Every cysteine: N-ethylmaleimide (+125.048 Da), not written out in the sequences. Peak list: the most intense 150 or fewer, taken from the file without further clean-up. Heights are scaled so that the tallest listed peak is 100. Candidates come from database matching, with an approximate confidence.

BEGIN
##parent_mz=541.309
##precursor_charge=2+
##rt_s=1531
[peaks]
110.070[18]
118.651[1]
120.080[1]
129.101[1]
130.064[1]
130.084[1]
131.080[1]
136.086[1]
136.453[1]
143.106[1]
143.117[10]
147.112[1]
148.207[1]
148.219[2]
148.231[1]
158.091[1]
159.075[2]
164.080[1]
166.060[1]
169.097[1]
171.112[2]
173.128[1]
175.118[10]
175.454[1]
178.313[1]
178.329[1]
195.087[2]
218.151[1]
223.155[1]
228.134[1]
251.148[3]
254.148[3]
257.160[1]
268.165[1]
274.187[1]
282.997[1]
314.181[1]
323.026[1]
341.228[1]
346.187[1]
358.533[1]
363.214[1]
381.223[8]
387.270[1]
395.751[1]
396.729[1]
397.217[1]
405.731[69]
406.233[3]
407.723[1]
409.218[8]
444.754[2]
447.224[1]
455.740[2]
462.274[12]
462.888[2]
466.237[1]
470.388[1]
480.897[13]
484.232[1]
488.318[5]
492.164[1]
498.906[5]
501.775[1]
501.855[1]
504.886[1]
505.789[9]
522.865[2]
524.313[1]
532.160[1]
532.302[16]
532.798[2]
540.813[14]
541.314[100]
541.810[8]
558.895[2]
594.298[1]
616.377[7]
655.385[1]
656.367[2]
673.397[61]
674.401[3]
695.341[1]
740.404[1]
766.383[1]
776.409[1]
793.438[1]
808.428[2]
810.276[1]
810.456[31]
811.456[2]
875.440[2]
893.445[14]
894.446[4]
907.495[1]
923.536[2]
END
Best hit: ASIHGQTLVR
Probability correct: 0.99
Elemental formula: C46H80N16O14
Monoisotopic mass: 1080.6040 Da
Share of listed intensity explained: 57%
Backbone bonds with an ion: 9 of 9
Neutral mass: 1080.603 Da
Termini: one end was not made by the enzyme
Order not shown by the fragments: none
Labelled peaks:
- 175.118: y_1
- 274.187: y_2
- 387.270: y_3
- 488.318: y_4
- 616.377: y_5
- 673.397: y_6
- 810.456: y_7
- 405.731: y_7(2+)
- 923.536: y_8
- 462.274: y_8(2+)
- 505.789: y_9(2+)
- 159.075: b_2
- 409.218: b_4
- 466.237: b_5
- 594.298: b_6
- 695.341: b_7
- 808.428: b_8
- 907.495: b_9
- 158.091: y_1-NH3
- 257.160: y_2-NH3
- 655.385: y_6-H2O
- 656.367: y_6-NH3
- 396.729: y_7-H2O(2+)
- 397.217: y_7-NH3(2+)
- 254.148: b_3-H2O
- 131.080: a_2
- 381.223: a_4
- 532.302: prec-H2O(2+)
- 195.087: internal-HG
- 223.155: internal-IH-CO
- 251.148: internal-IH
- 110.070: Imm-H
- 406.233: y_7(2+) 13C
- 674.401: y_6 13C
- 811.456: y_7 13C

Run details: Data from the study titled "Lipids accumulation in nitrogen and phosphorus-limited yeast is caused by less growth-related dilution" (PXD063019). Species listed for the study: Yarrowia lipolytica and Rhodotorula toruloides. Digestion enzyme: trypsin. Fragmentation was carried out by HCD.